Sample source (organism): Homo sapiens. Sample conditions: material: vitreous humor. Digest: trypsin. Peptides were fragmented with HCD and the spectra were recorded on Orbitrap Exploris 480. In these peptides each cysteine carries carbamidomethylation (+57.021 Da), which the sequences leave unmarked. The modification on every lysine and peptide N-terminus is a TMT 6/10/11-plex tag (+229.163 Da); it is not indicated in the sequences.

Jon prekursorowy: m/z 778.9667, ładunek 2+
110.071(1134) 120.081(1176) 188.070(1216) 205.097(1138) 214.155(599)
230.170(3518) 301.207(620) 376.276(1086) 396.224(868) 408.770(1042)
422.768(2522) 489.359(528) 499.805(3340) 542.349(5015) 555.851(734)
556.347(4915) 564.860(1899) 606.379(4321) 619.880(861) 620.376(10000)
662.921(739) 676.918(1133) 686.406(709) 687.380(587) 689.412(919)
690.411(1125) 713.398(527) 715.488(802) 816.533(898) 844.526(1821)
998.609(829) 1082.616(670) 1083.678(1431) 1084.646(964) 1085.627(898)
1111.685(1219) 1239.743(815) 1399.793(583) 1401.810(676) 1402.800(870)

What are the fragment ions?
205.10 (y(1)); 230.17 (cleaved tag); 301.21 (b(1)); 396.22 (internal-PGLQ); 499.81 (b(6)^2); 556.35 (b(7)^2); 620.38 (b(8)^2); 676.92 (b(9)^2); 713.40 (y(6)); 715.49 (b(3)); 816.53 (a(4)); 844.53 (b(4)); 998.61 (b(6)); 1111.69 (b(7)); 1239.74 (b(8))

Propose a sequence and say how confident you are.
  AGKEPGLQIW - confident, 99%